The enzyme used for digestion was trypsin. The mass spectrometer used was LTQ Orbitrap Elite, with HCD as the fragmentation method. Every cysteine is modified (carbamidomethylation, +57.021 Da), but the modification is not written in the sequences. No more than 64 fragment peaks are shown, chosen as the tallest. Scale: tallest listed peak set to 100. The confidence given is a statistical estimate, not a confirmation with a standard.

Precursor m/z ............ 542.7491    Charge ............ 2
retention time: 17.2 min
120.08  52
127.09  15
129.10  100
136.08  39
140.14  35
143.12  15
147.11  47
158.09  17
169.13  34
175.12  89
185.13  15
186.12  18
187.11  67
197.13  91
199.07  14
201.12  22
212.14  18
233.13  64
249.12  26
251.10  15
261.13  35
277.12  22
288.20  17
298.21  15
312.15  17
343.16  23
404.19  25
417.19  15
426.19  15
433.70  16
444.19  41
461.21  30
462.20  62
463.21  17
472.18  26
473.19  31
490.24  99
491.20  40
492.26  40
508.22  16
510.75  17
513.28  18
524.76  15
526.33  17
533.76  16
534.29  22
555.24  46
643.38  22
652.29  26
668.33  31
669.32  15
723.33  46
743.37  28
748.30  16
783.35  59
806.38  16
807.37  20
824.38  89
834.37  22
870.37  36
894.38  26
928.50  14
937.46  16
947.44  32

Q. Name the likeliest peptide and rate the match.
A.
  M[+15.9949]LTACPGYR (0.99)

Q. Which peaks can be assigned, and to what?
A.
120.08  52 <?>
127.09  15 <?>
129.10  100 <?>
136.08  39 <Imm-Y>
140.14  35 <?>
143.12  15 <?>
147.11  47 <?>
158.09  17 <y1-NH3+>
169.13  34 <?>
175.12  89 <y1+>
185.13  15 <?>
186.12  18 <?>
187.11  67 <?>
197.13  91 <b2-CH4SO+>
199.07  14 <?>
201.12  22 <?>
212.14  18 <?>
233.13  64 <a2+>
249.12  26 <?>
251.10  15 <?>
261.13  35 <b2+>
277.12  22 <?>
288.20  17 <?>
298.21  15 <?>
312.15  17 <?>
343.16  23 <?>
404.19  25 <?>
417.19  15 <?>
426.19  15 <?>
433.70  16 <?>
444.19  41 <?>
461.21  30 <?>
462.20  62 <?>
463.21  17 <?>
472.18  26 <?>
473.19  31 <?>
490.24  99 <?>
491.20  40 <?>
492.26  40 <y4+>
508.22  16 <?>
510.75  17 <parent-CH4SO++>
513.28  18 <?>
524.76  15 <?>
526.33  17 <?>
533.76  16 <?>
534.29  22 <?>
555.24  46 <?>
643.38  22 <?>
652.29  26 <y5+>
668.33  31 <?>
669.32  15 <?>
723.33  46 <y6+>
743.37  28 <?>
748.30  16 <?>
783.35  59 <?>
806.38  16 <?>
807.37  20 <?>
824.38  89 <y7+>
834.37  22 <?>
870.37  36 <?>
894.38  26 <?>
928.50  14 <?>
937.46  16 <y8+>
947.44  32 <?>

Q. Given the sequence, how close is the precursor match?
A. Expected m/z 542.7493; deviation -0.5 ppm.

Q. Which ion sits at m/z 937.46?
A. m/z 937.46 represents y8+, namely the last 8 residues (LTACPGYR), charge 1+.

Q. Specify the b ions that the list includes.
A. b2.

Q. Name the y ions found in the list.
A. y1, y4, y5, y6, y7 and y8.